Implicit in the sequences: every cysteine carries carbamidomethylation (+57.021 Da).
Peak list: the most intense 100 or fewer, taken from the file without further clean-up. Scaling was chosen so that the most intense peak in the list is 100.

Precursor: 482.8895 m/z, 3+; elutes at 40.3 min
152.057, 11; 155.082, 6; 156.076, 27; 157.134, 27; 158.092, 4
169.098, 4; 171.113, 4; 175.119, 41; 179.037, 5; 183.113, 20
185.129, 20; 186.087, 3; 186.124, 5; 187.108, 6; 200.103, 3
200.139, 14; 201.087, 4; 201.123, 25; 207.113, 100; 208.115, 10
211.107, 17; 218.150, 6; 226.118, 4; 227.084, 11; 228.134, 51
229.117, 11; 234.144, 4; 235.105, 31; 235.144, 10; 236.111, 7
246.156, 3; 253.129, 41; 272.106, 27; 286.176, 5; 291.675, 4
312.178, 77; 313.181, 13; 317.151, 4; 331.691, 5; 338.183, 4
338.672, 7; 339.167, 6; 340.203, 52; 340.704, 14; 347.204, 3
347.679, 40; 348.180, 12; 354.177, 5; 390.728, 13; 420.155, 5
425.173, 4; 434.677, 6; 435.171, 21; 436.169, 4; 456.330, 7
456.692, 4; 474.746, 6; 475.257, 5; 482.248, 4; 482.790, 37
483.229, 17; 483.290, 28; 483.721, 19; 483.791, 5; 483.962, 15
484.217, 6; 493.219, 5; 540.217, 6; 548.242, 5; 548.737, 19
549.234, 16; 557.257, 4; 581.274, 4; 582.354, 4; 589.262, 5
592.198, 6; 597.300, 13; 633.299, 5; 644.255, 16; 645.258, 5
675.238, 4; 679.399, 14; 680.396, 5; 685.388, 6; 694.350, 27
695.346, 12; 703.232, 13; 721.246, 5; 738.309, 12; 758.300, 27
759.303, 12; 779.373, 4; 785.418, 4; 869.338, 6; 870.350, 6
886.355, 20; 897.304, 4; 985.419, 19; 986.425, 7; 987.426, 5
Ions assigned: 158.092 [y1-NH3+]; 175.119 [y1+]; 207.113 [a2+]; 208.115 [a2+ 13C]; 235.105 [b2+]; 236.111 [b2+ 13C]; 312.178 [y2+]; 313.181 [y2+ 13C]; 434.677 [y7-H2O++]; 435.171 [y7-NH3++]; 493.219 [y8++]; 548.242 [y9-H2O++]; 548.737 [y9-NH3++]; 549.234 [y9-NH3++ 13C]; 644.255 [y5+]; 645.258 [y5+ 13C]; 758.300 [y6+]; 759.303 [y6+ 13C]; 869.338 [y7-NH3+]; 886.355 [y7+]; 985.419 [y8+]; 986.425 [y8+ 13C]; 987.426 [y8+ 13C2]
First choice: AYVQVQNGCDHR, 99%
Calculated monoisotopic mass: 1445.6470 Da; Precursor mass error: -0.2 ppm; Intensity explained: 35%; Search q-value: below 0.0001; From protein: MiaB-like tRNA modifying enzyme (SPO0277, Q5LX67); Protein positions: 139-150; Species: Ruegeria pomeroyi; Precursor neutral mass: 1445.647 Da; Order not shown by the fragments: A1-Y2, V3-Q4, G8-D10

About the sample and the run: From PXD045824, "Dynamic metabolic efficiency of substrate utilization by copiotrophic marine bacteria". The study's record names Alteromonas macleodii and Ruegeria pomeroyi DSS-3. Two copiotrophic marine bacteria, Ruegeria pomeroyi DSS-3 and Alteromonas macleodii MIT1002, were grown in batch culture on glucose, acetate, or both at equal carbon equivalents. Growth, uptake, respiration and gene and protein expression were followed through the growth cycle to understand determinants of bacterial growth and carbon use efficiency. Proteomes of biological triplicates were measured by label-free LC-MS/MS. Proteins were subjected to digestion with trypsin. Instrument used: Orbitrap Fusion.